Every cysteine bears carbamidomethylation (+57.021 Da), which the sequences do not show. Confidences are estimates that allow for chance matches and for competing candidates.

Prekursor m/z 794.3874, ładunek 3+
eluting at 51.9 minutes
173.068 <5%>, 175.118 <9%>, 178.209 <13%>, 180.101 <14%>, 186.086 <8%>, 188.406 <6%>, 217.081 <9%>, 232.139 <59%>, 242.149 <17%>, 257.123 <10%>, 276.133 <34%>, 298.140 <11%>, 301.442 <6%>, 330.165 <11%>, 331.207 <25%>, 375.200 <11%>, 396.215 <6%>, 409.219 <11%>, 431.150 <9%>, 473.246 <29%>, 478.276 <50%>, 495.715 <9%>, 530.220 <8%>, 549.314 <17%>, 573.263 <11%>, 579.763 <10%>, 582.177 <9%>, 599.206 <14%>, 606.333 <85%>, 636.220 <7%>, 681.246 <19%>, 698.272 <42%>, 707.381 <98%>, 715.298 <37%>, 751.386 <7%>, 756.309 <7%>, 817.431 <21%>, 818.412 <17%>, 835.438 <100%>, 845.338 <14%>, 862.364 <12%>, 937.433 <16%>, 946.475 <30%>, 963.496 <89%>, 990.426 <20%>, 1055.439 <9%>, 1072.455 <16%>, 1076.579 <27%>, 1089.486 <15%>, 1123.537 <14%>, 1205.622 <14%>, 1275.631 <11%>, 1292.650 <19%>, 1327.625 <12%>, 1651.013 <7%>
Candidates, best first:
1) ANNSDNVFQVSEIQQTGAFVGR: 99%
Molecular formula: C101H157N31O36; Mass error: -0.2 ppm; Bonds covered: 16 of 21; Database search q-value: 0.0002; Precursor neutral mass: 2380.140 Da
Ions assigned: 835.44 -> y8; 707.38 -> y7; 963.50 -> y9; 606.33 -> y6; 232.14 -> y2; 478.28 -> y4; 698.27 -> b7-NH3; 715.30 -> b7; 276.13 -> internal FQ; 946.48 -> y9-NH3; 473.25 -> y9-H2O²⁺; 1076.58 -> y10; 331.21 -> y3; 817.43 -> y8-H2O; 990.43 -> b9; 1292.65 -> y12; 549.31 -> y5; 242.15 -> internal IQ; 818.41 -> y8-NH3; 1072.46 -> b10-NH3; 1089.49 -> b10; 1205.62 -> y11; 845.34 -> b8-NH3; 599.21 -> b6-NH3; 862.36 -> b8; 375.20 -> internal VFQ; 409.22 -> y8-H2O²⁺; 330.17 -> internal SEI; 1275.63 -> y12-NH3; 257.12 -> internal QQ; 431.15 -> internal NNSD; 175.12 -> y1; 217.08 -> internal SE; 186.09 -> b2; 751.39 -> y14-H2O²⁺

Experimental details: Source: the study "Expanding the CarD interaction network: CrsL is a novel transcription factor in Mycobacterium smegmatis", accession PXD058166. Sample source (organism): Mycolicibacterium smegmatis. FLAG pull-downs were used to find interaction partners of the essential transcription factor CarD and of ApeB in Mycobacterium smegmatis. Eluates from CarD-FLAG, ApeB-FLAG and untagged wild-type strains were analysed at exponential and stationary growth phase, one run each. Anti-FLAG M2 resin immunoprecipitation from lysates, elution with 3x FLAG peptide, tryptic digestion; nanoLC on Acclaim PepMap100 50 cm column coupled to Orbitrap Fusion Lumos, label-free. The sample: material: cells; genotype: wild type (untagged); time: stationary phase (24 h); medium: Middlebrook 7H9 with 0.2% glycerol and 0.05% Tween 80; extract: anti-FLAG immunoprecipitation eluate. Peptides were generated by digestion with trypsin. Mass spectrometer Orbitrap Fusion Lumos, fragmentation HCD.